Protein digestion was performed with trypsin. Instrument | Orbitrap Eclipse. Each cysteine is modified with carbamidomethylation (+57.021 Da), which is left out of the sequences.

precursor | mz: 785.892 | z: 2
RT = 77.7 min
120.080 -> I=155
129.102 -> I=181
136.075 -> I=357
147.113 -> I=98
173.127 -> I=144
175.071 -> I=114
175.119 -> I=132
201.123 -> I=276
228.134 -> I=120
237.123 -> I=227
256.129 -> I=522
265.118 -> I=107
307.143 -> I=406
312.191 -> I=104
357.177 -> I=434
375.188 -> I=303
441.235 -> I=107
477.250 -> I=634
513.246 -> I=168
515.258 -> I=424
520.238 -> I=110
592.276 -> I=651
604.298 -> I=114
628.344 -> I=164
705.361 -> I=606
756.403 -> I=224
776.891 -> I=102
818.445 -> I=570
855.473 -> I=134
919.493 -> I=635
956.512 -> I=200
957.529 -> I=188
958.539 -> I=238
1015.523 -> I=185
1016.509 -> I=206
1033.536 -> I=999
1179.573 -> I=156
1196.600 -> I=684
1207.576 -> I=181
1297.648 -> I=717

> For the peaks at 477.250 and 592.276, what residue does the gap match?
Taking the difference yields 115.026, in agreement with aspartate (D), residue mass 115.027.

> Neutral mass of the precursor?
1569.769 Da, which is the difference m/z − 1.00728 multiplied by 2.

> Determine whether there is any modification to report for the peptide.
No, nothing to report.

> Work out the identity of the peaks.
y1 +K	147.113
y2 +C	307.143
y4 +GL	477.250
y5 +D	592.276
y6 +I	705.361
y7 +L	818.445
y8 +T	919.493
y9 +N	1033.536
y10 +Y	1196.600
y11 +T	1297.648
b2 +SS	175.071
b4 +VT	375.188
y1-H2O	129.102
y9-H2O	1015.523
y9-NH3	1016.509
y10-NH3	1179.573
b3-H2O	256.129
b4-H2O	357.177
b5-H2O	520.238
precursor-H2O(2+)	776.891
internal VT-CO	173.127
internal VT	201.123
internal TY-CO	237.123
internal TY	265.118
immonium Y	136.075

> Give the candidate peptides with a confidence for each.
  SSVTYNTLIDGLCK, 99%

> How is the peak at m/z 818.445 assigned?
You are looking at y7 at m/z 818.445, which corresponds to the last 7 residues (LIDGLCK), charge 1+.